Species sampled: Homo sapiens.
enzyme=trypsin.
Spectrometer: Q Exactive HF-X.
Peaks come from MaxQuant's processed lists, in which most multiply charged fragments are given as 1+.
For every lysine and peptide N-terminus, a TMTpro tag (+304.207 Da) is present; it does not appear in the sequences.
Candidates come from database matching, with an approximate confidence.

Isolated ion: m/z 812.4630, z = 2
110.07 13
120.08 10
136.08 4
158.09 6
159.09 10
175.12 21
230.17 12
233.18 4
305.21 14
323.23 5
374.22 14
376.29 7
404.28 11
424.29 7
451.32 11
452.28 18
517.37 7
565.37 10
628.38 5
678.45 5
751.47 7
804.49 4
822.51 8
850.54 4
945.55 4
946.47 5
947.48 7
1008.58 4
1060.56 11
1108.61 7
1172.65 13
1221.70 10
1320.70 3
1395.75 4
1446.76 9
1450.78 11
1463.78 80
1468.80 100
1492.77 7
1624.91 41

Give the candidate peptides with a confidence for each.
FLLGSWLEQAR
Estimated confidence: 0.99

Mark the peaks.
mz,ion
175.12,y1
452.28,b1
374.22,y3
305.21,tag ion
1172.65,y10
565.37,b2
120.08,immonium F
159.09,immonium W
822.51,b5
424.29,a1
158.09,y1-NH3
678.45,b3
946.47,y8
804.49,b5-H2O
1008.58,b6

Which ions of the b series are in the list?
b1, b2, b3, b5 and b6.

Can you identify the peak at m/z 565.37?
At m/z 565.37: b2, corresponding to the first 2 residues (FL), charge 1+.

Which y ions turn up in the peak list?
y1, y3, y8 and y10.

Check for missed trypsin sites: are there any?
No.